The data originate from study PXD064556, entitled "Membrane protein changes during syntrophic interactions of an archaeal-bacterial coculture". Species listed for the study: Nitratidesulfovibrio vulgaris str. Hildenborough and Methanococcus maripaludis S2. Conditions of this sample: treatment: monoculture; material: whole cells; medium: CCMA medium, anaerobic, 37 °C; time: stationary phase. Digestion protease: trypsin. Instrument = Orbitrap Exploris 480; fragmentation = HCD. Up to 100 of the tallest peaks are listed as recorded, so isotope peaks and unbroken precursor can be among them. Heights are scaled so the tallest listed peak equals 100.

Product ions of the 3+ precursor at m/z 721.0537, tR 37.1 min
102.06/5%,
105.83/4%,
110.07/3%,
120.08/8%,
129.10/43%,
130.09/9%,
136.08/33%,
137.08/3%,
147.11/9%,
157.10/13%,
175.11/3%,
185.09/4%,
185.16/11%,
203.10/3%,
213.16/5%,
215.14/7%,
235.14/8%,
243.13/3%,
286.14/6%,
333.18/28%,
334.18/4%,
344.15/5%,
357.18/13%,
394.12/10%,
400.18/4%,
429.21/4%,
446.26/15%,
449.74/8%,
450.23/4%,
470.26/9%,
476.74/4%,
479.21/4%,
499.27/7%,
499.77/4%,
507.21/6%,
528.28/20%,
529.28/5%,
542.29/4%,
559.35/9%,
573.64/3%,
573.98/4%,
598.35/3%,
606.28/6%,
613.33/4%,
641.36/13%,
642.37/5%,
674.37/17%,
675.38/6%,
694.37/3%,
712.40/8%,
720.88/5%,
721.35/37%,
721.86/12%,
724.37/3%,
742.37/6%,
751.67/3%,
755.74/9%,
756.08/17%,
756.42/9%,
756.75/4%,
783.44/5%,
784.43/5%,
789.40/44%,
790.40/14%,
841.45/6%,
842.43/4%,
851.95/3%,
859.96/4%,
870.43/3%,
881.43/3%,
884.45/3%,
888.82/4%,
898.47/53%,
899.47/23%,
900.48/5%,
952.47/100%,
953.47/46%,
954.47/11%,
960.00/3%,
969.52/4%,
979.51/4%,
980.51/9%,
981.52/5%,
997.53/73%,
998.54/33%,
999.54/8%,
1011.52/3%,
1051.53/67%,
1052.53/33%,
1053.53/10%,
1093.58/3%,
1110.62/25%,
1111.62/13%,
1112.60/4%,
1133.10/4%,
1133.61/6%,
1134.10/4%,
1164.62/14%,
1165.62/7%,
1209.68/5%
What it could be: {"GVEAIKNADVIVYDDLIGEK": "99%"}
Mods: none; Calculated mass: 2160.1314 Da; Precursor error: +3.6 ppm; Explained intensity: 76%; Protein's organism: Methanococcus maripaludis
Assigned peaks:
E immonium	102.06
a2	129.10
y1-NH3	130.09
Y immonium	136.08
Y immonium 13C	137.08
y1	147.11
b2	157.10
VI-CO internal	185.16
VI internal	213.16
b3	286.14
y3	333.18
y3 13C	334.18
DDL internal	344.15
b4	357.18
YDD internal	394.12
KNAD internal	429.21
y4	446.26
b9²⁺	449.74
b5	470.26
y8²⁺	476.74
b10²⁺	499.27
YDDL internal	507.21
y5	559.35
y6	674.37
y6 13C	675.38
b7	712.40
b8	783.44
b8 13C	784.43
y7	789.40
y7 13C	790.40
b9-NH3	881.43
b9	898.47
b9 13C	899.47
b9 13C2	900.48
y8	952.47
y8 13C	953.47
y8 13C2	954.47
b10-H2O	979.51
b10-NH3	980.51
b10-NH3 13C	981.52
b10	997.53
b10 13C	998.54
b10 13C2	999.54
y9	1051.53
y9 13C	1052.53
y9 13C2	1053.53
b11	1110.62
b11 13C	1111.62
y10	1164.62
y10 13C	1165.62
b12	1209.68